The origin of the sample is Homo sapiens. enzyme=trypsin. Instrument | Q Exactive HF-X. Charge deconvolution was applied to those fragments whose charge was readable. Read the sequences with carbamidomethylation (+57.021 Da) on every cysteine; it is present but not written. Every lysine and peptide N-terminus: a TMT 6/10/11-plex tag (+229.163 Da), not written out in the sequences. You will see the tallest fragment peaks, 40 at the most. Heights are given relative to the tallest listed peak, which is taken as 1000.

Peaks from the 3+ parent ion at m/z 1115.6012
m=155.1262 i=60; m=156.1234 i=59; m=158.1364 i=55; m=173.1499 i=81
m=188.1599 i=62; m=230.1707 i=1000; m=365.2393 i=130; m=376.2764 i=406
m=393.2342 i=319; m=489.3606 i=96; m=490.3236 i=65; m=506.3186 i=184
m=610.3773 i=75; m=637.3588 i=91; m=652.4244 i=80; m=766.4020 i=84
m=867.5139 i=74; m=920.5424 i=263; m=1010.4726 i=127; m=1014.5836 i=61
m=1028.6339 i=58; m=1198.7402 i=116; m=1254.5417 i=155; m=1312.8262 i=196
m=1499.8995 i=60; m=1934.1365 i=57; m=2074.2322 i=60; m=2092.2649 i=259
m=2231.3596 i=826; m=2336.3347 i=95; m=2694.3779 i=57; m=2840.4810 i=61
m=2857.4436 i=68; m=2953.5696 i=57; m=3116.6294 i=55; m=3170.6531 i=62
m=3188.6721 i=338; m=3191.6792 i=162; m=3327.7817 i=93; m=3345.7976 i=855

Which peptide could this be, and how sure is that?
YLMEEDEDAYKKQFSQYIK, 99%

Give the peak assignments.
376.28 = y1; 489.36 = y2; 652.42 = y3; 867.51 = y5; 1014.58 = y6; 1499.90 = y8; 393.23 = b1; 506.32 = b2; 637.36 = b3; 766.40 = b4; 1010.47 = b6; 1254.54 = b8; 2074.23 = y11-NH3; 365.24 = a1; 230.17 = intact tag

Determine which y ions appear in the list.
y1, y2, y3, y5, y6 and y8.